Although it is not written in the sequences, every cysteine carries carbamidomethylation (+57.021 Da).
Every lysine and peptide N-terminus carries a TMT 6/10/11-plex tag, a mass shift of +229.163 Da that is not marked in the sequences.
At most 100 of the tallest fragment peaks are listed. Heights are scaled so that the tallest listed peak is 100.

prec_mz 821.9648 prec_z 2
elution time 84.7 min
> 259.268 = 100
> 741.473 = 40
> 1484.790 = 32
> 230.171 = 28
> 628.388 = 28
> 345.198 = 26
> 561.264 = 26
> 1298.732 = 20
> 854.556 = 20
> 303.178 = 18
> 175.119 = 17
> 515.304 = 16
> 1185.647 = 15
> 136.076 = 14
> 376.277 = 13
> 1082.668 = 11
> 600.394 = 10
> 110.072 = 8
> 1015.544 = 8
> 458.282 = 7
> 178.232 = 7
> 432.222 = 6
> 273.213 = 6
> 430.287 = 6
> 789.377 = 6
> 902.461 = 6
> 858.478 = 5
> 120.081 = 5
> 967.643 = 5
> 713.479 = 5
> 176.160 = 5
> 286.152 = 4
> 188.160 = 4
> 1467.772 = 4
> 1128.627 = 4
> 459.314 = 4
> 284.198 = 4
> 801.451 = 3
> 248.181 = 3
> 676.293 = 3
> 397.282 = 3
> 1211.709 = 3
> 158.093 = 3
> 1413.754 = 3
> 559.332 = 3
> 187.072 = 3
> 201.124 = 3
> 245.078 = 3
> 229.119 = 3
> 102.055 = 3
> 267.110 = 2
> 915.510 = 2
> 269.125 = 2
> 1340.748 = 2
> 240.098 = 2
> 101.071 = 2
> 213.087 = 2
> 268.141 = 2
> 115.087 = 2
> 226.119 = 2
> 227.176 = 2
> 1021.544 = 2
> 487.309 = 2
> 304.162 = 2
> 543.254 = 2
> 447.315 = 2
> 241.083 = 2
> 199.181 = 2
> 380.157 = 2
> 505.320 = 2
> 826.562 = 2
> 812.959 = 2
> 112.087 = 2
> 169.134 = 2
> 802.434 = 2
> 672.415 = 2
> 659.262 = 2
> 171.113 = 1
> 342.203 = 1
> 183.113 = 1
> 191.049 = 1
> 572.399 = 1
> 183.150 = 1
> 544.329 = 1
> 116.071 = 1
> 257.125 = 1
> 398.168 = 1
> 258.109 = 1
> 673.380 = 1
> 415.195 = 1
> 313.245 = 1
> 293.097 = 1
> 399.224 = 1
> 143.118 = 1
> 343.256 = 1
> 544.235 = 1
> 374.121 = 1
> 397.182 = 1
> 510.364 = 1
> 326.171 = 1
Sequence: DLGLLIIDEEQR
Certainty: 0.99
Calculated monoisotopic mass: 1641.9140 Da; Precursor error: +0.6 ppm; Matched intensity: 59%; Cleavages seen: 11 of 11; Protein's organism: Bacillus subtilis; Precursor neutral mass: 1641.915 Da; Residues the ladder does not order: none
Assignments:
* 175.119 = y1
* 303.178 = y2
* 432.222 = y3
* 561.264 = y4
* 676.293 = y5
* 789.377 = y6
* 902.461 = y7
* 1015.544 = y8
* 1128.627 = y9
* 1185.647 = y10
* 1298.732 = y11
* 345.198 = b1
* 458.282 = b2
* 515.304 = b3
* 628.388 = b4
* 741.473 = b5
* 854.556 = b6
* 967.643 = b7
* 1082.668 = b8
* 1211.709 = b9
* 1340.748 = b10
* 158.093 = y1-NH3
* 286.152 = y2-NH3
* 415.195 = y3-NH3
* 543.254 = y4-H2O
* 544.235 = y4-NH3
* 659.262 = y5-NH3
* 430.287 = a2
* 487.309 = a3
* 600.394 = a4
* 713.479 = a5
* 826.562 = a6
* 812.959 = parent-H2O++
* 143.118 = internal LG-CO
* 171.113 = internal LG
* 199.181 = internal LL-CO
* 201.124 = internal ID-CO
* 227.176 = internal LL
* 229.119 = internal ID
* 240.098 = internal EQ-H2O
* 245.078 = internal DE
* 258.109 = internal EQ
* 284.198 = internal LGL
* 342.203 = internal IID
* 374.121 = internal DEE
* 397.282 = internal LGLL
* 101.071 = immonium Q
* 102.055 = immonium E
* 112.087 = immonium R-NH3
* 230.171 = intact tag

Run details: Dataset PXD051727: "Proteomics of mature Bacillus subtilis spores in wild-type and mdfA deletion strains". The biological material was derived from Bacillus subtilis PY79. Conditions of this sample: strain: PY79; material: mature spores; extract: high pH reversed-phase peptide fraction; fraction: 2. Protease for the digest: trypsin. Data acquired on Orbitrap Fusion.